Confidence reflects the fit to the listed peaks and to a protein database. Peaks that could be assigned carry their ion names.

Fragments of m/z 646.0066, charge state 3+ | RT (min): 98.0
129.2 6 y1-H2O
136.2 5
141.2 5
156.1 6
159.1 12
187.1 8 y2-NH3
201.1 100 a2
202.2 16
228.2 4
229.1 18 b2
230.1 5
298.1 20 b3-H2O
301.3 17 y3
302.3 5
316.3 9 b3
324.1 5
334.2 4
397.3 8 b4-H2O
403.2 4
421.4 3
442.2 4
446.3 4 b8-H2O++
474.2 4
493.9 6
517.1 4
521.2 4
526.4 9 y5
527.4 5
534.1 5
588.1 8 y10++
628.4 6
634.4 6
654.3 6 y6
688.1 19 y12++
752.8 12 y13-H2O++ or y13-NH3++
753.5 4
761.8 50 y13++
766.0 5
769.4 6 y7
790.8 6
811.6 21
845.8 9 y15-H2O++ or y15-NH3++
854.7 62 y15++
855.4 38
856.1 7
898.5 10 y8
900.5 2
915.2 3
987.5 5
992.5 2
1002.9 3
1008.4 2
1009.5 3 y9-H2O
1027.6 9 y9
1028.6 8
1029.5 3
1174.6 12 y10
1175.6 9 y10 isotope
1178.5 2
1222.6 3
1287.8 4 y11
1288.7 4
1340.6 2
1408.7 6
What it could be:
- DISVFSLFEEDKPKPGK	99%
Mods: none | Formula: C89H138N20O28 | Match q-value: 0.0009 | Protein match: CD166 antigen homolog A (alcama, Q90460) | Position in protein: 482-498 | Precursor neutral mass: 1934.998 Da | Order not fixed by the main ion series: D1-I2, P13-K14, P15-K17

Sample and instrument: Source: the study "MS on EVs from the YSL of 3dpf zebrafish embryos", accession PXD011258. The sample was sourced from Danio rerio. Conditions of this sample: material: extracellular vesicles. Proteins were subjected to digestion with trypsin. Mass spectrometer: LTQ Orbitrap. Fragmentation method: HCD. MS2 resolution: low (0.5 m/z tolerance).